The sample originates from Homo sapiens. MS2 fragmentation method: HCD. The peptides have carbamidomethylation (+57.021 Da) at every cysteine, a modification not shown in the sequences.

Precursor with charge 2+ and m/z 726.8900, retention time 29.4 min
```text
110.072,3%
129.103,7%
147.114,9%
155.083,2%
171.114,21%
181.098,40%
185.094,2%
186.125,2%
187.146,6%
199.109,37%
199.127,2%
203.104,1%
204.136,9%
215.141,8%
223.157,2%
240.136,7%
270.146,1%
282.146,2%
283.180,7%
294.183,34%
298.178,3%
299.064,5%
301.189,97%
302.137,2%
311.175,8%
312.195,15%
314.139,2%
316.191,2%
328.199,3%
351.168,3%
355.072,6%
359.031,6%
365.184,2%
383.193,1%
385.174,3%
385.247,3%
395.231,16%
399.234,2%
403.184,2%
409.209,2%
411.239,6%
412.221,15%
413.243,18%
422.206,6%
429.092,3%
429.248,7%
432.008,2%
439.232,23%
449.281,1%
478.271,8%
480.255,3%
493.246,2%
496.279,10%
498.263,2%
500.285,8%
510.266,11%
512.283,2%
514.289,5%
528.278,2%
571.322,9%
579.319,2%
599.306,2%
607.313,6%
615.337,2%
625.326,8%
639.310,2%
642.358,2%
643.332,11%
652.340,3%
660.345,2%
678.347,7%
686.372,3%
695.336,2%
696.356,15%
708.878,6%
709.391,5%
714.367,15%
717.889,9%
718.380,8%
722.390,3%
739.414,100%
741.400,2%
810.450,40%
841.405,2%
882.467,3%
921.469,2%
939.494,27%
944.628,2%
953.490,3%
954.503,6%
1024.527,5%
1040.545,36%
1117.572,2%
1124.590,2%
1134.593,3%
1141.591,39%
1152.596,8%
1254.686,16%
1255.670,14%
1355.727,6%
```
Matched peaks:
y1+ +K 147.114
y2+ +G 204.136
y3+ +P 301.189
y4+ +Q 429.248
y5+ +A 500.285
y6+ +A 571.322
y7+ +A 642.358
y8+ +P 739.414
y9+ +A 810.450
y10+ +E 939.494
y11+ +T 1040.545
y12+ +T 1141.591
y13+ +L 1254.686
y14+ +T 1355.727
b2+ +PT 199.109
b3+ +L 312.195
b4+ +T 413.243
b5+ +T 514.289
b6+ +E 643.332
b7+ +A 714.367
b9+ +PA 882.467
b10+ +A 953.490
b11+ +A 1024.527
b12+ +Q 1152.596
y1-H2O+ 129.103
y2-H2O+ 186.125
y3-H2O+ 283.180
y4-H2O+ 411.239
y4-NH3+ 412.221
y8-NH3+ 722.390
b2-H2O+ 181.098
b3-H2O+ 294.183
b4-H2O+ 395.231
b5-H2O+ 496.279
b6-H2O+ 625.326
b7-H2O+ 696.356
b12-H2O+ 1134.593
a2+ 171.114
a4+ 385.247
a6+ 615.337
a7+ 686.372
precursor-H2O++ 717.889
precursor-NH3++ 718.380
PG internal 155.083
TT-H2O internal 185.094
TL-CO internal 187.146
TT internal 203.104
TL internal 215.141
APA internal 240.136
TEA internal 302.137
APAA internal 311.175
TTEA internal 403.184
PAAAQ internal 439.232
Proposed sequence: PTLTTEAPAAAQPGK
Certainty: firm
Competing matches: none
Modifications: none
Formula: C63H105N17O22
Theoretical neutral mass: 1451.7620 Da
Cleavages seen: 14 of 14
Species: Homo sapiens
Observed mass: 1451.765 Da
Residues the ladder does not order: none